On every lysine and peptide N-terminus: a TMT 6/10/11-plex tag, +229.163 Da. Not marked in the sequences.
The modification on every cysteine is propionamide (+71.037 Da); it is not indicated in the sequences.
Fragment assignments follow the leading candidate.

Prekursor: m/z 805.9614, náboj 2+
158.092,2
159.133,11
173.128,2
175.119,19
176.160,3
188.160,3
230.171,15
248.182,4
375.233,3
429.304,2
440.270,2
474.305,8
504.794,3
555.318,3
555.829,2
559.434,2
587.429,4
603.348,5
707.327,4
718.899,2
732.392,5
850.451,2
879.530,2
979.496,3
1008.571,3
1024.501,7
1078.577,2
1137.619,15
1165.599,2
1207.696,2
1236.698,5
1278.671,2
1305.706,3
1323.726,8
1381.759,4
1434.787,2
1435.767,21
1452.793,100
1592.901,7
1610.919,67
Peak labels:
- 175.12: y1
- 375.23: y3
- 474.31: y4
- 603.35: y5
- 732.39: y6
- 1024.50: y8
- 587.43: b1
- 879.53: b3
- 1008.57: b4
- 504.79: b4^2+
- 1137.62: b5
- 1236.70: b6
- 1323.73: b7
- 718.90: b8^2+
- 158.09: y1-NH3
- 1305.71: b7-H2O
- 559.43: a1
- 1610.92: precursor
- 230.17: whole tag
Putative peptide: KYEEEVSLR
How sure: 0.99
PTMs: only the fixed ones
Chemical formula: C66[13C]8H121N15[15N]2O22
Backbone bonds with an ion: 7 of 8
Neutral mass: 1609.908 Da

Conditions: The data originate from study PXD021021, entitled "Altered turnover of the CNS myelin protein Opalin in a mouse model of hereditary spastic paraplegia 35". Derived from Mus musculus. Sample conditions: material: brain myelin; mixed conditions: wild type and FA2H knockout at 6, 13 and 17 months. Enzyme: trypsin. Instrument for these spectra: LTQ Orbitrap Velos. Fragment m/z values are singly charged equivalents where a charge could be assigned, and as recorded otherwise.